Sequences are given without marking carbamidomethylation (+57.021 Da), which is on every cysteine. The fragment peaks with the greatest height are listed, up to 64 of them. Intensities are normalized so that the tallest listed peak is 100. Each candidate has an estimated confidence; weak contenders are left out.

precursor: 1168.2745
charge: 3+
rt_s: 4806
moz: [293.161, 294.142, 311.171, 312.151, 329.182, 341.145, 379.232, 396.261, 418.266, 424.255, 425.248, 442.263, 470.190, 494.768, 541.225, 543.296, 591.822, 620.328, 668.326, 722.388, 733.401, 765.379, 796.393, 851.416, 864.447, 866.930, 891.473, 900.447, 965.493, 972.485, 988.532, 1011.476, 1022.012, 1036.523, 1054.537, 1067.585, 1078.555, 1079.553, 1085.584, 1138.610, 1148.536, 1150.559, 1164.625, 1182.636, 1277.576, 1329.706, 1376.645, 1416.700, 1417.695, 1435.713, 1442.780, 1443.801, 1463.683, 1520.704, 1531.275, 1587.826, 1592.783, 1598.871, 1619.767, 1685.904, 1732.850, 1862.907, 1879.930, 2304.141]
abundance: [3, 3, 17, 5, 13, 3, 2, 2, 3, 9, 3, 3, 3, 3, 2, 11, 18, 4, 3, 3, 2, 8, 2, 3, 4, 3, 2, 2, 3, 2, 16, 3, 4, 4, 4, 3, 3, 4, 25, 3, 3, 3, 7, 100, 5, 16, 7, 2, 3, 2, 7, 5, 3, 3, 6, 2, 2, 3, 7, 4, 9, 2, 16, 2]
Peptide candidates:
* QVTLPDQEASNGVIHEVSGVLFPPPGTISDVTAK - 90%
PTMs: none; Formula: C155H248N40O52; Calculated mass: 3501.7991 Da; Matched intensity: 72%; From protein: FAS1 domain-containing protein (DPMN_120420, A0A9D4GN94); Position in protein: 155-188; Order not shown by the fragments: Q1-T3, P5-V17, G19-V20, G26-T27, S29-D30, V31-K34
Assigned peaks: 1182.636 -> y12, 1085.584 -> y11, 591.822 -> y12^2+, 311.171 -> b3-18, 1329.706 -> y13, 988.532 -> y10, 329.182 -> b3, 543.296 -> y11^2+, 424.255 -> b4-18, 765.379 -> b7-17, 1164.625 -> y12-18, 1442.780 -> y14, 1531.275 -> y30^2+, 312.151 -> b3-17, 620.328 -> y6, 1685.904 -> y17, 1022.012 -> b20-18^2+, 470.190 -> internal-PDQE, 418.266 -> y4, 341.145 -> internal-PDQ, 494.768 -> y10^2+, 851.416 -> b16-17^2+, 1078.555 -> b21-18^2+, 1598.871 -> y16, 442.263 -> b4, 541.225 -> internal-PDQEA, 972.485 -> b19-18^2+, 891.473 -> y9, 2304.141 -> b22-17, 733.401 -> y7, 1587.826 -> y31^2+, 1435.713 -> b14-17, 900.447 -> b17-18^2+

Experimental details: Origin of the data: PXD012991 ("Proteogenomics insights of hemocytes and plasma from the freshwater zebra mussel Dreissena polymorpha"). The sample comes from Dreissena polymorpha. For digestion, trypsin was used. Source instrument: Q Exactive.